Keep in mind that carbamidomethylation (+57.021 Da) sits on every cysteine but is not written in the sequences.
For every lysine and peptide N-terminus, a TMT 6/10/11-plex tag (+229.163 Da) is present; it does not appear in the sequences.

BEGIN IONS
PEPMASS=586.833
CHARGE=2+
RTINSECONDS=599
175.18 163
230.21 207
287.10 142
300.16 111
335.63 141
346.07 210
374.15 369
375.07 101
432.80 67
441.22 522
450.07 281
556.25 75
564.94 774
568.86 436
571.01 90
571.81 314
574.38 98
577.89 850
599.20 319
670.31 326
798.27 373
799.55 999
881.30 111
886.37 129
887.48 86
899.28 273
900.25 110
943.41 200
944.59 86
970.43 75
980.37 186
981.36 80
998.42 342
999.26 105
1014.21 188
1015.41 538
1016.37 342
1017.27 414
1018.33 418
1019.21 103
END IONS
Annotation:
175.18	y1 +R
574.38	y5
799.55	y7 +PQ
886.37	y8 +S
287.10	b1 +G
374.15	b2 +S
599.20	b4 +PQ
670.31	b5 +A
798.27	b6 +Q
899.28	b7 +T
998.42	b8 +V
556.25	y5-H2O
881.30	b7-H2O
980.37	b8-H2O
346.07	a2
970.43	a8
577.89	precursor-H2O++
887.48	y8 isotope
900.25	b7 isotope
981.36	b8-H2O isotope
999.26	b8 isotope
Best hit: GSPQAQTVR
Estimated confidence: 99%
Calculated mass: 1171.6512 Da; Share of listed intensity explained: 50%; Cleavages seen: 7 of 8; Measured neutral mass: 1171.651 Da; Stretches of unproven order: P3-Q4

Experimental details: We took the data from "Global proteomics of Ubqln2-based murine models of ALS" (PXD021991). Organisms in this study: Homo sapiens and Mus musculus. Sample conditions: material: hippocampus; tmt channels: Ubqln2 knockout and wild type littermates mixed; method: TMT10-plex SPS-MS3, Orbitrap Fusion; fraction: 8. Peptides were generated by digestion with trypsin. The method of fragmentation was CID. MS2 resolution: low (0.5 m/z tolerance).